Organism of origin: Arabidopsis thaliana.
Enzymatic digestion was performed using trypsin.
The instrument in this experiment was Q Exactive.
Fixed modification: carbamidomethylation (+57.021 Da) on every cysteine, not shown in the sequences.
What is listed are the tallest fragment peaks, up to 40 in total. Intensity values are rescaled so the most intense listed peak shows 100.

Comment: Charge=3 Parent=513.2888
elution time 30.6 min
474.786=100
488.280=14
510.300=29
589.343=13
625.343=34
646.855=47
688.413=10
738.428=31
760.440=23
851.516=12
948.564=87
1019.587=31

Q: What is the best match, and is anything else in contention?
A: NLQYAPLLHQVNK, probability 99%

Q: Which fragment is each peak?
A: 474.786 [y8(2+)]; 488.280 [y4]; 510.300 [y9(2+)]; 589.343 [internal PLLHQ]; 625.343 [y5]; 688.413 [internal PLLHQV]; 738.428 [y6]; 851.516 [y7]; 948.564 [y8]; 1019.587 [y9]

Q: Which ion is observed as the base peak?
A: The ion y8(2+) gives the peak at m/z 474.786; it corresponds to the last 8 residues (PLLHQVNK), charge 2+.